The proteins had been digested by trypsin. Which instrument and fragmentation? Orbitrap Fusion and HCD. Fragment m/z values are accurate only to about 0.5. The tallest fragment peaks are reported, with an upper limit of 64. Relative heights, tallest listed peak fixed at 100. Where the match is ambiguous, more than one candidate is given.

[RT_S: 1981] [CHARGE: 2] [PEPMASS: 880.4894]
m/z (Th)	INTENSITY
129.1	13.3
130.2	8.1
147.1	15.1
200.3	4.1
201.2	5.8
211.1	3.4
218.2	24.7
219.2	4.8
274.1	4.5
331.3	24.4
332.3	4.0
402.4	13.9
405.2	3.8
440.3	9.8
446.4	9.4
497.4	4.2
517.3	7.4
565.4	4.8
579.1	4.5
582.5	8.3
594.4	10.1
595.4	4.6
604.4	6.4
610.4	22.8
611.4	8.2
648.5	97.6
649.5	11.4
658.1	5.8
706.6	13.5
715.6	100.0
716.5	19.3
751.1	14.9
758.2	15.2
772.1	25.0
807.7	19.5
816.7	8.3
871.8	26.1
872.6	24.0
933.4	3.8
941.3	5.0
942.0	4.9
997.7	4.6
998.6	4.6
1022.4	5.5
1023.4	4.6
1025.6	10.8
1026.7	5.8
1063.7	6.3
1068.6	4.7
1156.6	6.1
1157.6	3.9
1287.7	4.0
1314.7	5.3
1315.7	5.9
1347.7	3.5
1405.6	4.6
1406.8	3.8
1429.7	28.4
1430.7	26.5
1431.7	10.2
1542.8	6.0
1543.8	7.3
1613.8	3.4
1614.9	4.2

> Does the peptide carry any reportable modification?
None to report.

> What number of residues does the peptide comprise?
Length: 17 residues.

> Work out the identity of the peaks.
129.1  a1+ or y1-H2O+
147.1  y1+
200.3  y2-H2O+
201.2  y2-NH3+
218.2  y2+
331.3  y3+
440.3  b4+
446.4  y4+
497.4  b5+
517.3  y5+
582.5  a6+
604.4  y6+
610.4  b6+
611.4  b6+ iso1
715.6  b14++
772.1  b15++
807.7  b16++
871.8  parent-H2O++
997.7  a10+
1022.4  y10+
1025.6  b10+
1026.7  b10+ iso1
1156.6  b11+
1157.6  b11+ iso1
1314.7  b13+
1429.7  b14+
1430.7  b14+ iso1
1542.8  b15+
1613.8  b16+
1614.9  b16+ iso1

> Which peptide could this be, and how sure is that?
{"RGLLGIKGTEMSADIAK": 0.99}

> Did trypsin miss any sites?
2 found, after R1 and K7.